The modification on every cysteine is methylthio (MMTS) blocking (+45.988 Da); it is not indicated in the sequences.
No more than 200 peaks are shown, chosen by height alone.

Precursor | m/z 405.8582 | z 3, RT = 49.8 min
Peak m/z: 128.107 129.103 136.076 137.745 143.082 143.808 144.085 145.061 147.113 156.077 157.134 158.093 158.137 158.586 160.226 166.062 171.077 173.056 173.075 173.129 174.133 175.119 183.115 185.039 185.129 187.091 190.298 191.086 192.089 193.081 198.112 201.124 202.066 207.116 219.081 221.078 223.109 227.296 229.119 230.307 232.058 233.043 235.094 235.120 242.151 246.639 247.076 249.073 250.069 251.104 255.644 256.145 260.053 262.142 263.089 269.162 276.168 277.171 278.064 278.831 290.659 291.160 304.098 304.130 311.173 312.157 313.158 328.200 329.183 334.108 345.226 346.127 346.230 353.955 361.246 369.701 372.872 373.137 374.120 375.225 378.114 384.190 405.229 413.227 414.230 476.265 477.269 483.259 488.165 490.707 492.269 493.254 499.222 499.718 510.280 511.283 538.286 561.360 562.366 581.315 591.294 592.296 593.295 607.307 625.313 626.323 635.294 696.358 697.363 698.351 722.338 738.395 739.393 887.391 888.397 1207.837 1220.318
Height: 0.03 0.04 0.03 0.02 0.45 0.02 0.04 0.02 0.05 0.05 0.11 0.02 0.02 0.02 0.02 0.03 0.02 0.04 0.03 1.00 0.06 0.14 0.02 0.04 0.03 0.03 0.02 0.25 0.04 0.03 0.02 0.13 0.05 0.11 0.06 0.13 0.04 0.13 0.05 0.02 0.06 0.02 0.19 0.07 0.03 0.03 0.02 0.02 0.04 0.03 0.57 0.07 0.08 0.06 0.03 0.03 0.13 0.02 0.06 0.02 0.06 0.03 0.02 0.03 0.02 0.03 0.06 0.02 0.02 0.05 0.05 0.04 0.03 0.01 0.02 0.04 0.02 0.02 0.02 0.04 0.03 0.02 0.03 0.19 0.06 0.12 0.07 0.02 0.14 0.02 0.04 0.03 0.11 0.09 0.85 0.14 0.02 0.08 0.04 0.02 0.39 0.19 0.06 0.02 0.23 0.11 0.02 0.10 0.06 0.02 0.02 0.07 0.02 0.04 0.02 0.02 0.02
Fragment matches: 175.119 y1, 276.168 y2, 413.227 y3, 207.116 y3(2+), 510.280 y4, 255.644 y4(2+), 625.313 y5, 313.158 y5(2+), 738.395 y6, 369.701 y6(2+), 887.391 y7, 201.124 b2, 329.183 b3, 158.093 y1-NH3, 198.112 y3-H2O(2+), 492.269 y4-H2O, 493.254 y4-NH3, 246.639 y4-H2O(2+), 499.222 y8-H2O(2+), 183.115 b2-H2O, 311.173 b3-H2O, 312.157 b3-NH3, 173.129 a2, 229.119 internal ID, 235.094 internal CI-CO, 235.120 internal PH, 242.151 internal LQ, 250.069 internal QC-CO, 263.089 internal CI, 278.064 internal QC, 378.114 internal CID, 174.133 a2+i, 256.145 y4(2+)+i, 277.171 y2+i, 414.230 y3+i, 499.718 y8-H2O(2+)+i, 511.283 y4+i, 626.323 y5+i, 739.393 y6+i, 888.397 y7+i
Peptide: SLQCIDPHTR, almost certain
PTMs: only the fixed ones | Calculated monoisotopic mass: 1214.5536 Da | Mass error: -0.7 ppm | Explained intensity: 54% | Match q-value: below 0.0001 | Observed mass: 1214.553 Da | Order not shown by the fragments: S1-L2

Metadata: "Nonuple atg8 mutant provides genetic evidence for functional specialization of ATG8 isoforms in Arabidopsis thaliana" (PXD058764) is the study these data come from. The sample comes from Arabidopsis thaliana. Recorded for this sample: strain: Col-0; material: seedlings, 7-day-old; extract: streptavidin pull-down of biotinylated proteins, on-bead trypsin digest. Protein digestion was performed with trypsin. These are HCD spectra acquired on Orbitrap Exploris 480.